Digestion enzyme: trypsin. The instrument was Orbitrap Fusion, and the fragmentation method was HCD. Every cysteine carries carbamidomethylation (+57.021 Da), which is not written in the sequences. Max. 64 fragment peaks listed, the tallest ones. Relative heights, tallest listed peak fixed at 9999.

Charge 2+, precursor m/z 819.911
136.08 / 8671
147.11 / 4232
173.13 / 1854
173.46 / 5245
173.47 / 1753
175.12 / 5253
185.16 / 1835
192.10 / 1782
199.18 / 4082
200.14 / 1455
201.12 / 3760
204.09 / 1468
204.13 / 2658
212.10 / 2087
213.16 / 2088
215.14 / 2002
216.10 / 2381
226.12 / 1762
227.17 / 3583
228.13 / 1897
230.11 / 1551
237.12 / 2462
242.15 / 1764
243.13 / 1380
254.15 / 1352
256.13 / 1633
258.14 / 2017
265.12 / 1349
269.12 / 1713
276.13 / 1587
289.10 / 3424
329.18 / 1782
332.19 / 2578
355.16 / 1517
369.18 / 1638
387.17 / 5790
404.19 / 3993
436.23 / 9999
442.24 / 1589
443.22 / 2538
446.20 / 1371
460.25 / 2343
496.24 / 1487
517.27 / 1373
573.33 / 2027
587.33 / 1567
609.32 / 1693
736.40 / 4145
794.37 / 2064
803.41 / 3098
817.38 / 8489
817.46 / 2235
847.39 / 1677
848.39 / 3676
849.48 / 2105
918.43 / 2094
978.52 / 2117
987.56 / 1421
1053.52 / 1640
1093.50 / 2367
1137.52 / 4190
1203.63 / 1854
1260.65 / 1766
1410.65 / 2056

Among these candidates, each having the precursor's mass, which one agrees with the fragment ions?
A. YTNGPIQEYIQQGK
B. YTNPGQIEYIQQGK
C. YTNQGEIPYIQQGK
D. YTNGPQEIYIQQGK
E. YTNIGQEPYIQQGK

D.

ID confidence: confident, 99%
Identified fragments:
136.08  immonium Y
147.11  y1
736.40  y6
204.13  y2
332.19  y3
443.22  y4-NH3
237.12  a2
460.25  y4
978.52  y8
849.48  y7
573.33  y5
1203.63  y10
1260.65  y11
269.12  internal NGP
442.24  y4-H2O
355.16  internal PQE
265.12  b2